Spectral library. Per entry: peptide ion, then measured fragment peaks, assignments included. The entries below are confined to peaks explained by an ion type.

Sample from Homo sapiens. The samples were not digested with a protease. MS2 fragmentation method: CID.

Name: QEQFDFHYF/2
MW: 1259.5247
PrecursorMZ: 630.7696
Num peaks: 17
240.098 68 b2-H2O
329.149 197 y2
369.139 700 b3-NH3
457.692 501 b7-H2O^2
466.207 383 y3
493.214 90 y7-H2O^2
516.209 308 b4-NH3
539.224 635 b8-H2O^2
548.231 68 b8^2
548.731 93 b8^2 iso1
613.276 999 y4
728.303 932 y5
777.319 235 b6-H2O
875.372 467 y6
914.381 319 b7-H2O
1003.434 69 y7
1078.426 102 b8-NH3
Confidence: secure

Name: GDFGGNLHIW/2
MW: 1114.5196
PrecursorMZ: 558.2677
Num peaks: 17
205.096 77 y1
318.180 149 y2
320.122 52 b3
377.144 68 b4
434.169 58 b5
455.238 392 y3
472.241 999 y8^2
531.182 63 b6-NH3
568.323 160 y4
661.294 112 b7
682.365 142 y5
739.387 309 y6
796.408 548 y7
798.353 143 b8
893.426 68 b9-H2O
911.437 293 b9
943.473 48 y8
Confidence: secure

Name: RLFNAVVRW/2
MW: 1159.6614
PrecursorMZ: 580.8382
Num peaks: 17
344.171 385 y2-NH3
443.240 90 y3-NH3
470.278 208 b8-NH3^2
478.792 999 b8^2
531.302 114 b4
602.342 241 b5
630.370 87 y5
673.413 95 a6
684.381 176 b6-NH3
701.408 686 b6
744.412 112 y6
772.480 214 a7
783.447 147 b7-NH3
800.476 684 b7
891.483 338 y7
939.548 232 b8-NH3
1004.561 365 y8
Confidence: secure

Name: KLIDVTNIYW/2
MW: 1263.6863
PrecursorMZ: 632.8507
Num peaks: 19
205.097 146 y1
337.259 13 b3-H2O
355.269 39 b3
368.159 379 y2
470.297 21 b4
481.245 17 y3
492.244 30 internal TNIY
530.804 56 b9^2
569.364 220 b5
595.285 59 y4
670.412 70 b6
696.334 171 y5
784.457 50 b7
795.402 16 y6
880.517 11 b8-NH3
897.538 650 b8
910.431 53 y7
1043.577 15 b9-NH3
1060.601 999 b9
Confidence: secure